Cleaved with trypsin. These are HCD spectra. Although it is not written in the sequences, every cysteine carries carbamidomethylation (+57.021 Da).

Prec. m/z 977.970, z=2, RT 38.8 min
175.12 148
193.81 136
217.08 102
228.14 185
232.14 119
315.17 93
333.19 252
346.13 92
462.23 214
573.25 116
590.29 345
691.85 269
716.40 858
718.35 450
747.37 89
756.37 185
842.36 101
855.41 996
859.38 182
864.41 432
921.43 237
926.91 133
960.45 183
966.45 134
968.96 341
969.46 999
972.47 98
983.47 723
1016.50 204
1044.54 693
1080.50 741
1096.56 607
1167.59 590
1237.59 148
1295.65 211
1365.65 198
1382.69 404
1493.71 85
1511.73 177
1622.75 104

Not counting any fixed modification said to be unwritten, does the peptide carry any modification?
Yes, as follows: deamidation on Q5.

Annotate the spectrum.
175.12 is y1 +R, 232.14 is y2 +G, 333.19 is y3 +T, 462.23 is y4 +E, 590.29 is y5 +Q, 718.35 is y6 +Q, 855.41 is y7 +H, 983.47 is y8 +Q, 1096.56 is y9 +L, 1167.59 is y10 +A, 1295.65 is y11 +Q, 1382.69 is y12 +S, 691.85 is y12(2+), 1511.73 is y13 +Q(+0.98), 756.37 is y13(2+), 864.41 is y15(2+) +SE, 921.43 is y16(2+) +N, 228.14 is b2 +LN, 315.17 is b3 +S, 573.25 is b5 +EQ(+0.98), 859.38 is b8 +SQA, 972.47 is b9 +L, 1237.59 is b11 +QH, 1365.65 is b12 +Q, 1493.71 is b13 +Q, 1622.75 is b14 +E, 966.45 is y8-NH3, 842.36 is b8-NH3, 968.96 is parent-H2O(2+), 969.46 is parent-NH3(2+), 217.08 is int SE, 346.13 is int SEQ(+0.98)

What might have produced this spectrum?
{"LNSEQ(+0.98)SQALQHQQETGR": 0.99}

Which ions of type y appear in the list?
y1, y2, y3, y4, y5, y6, y7, y8, y9, y10, y11, y12, y13, y15 and y16.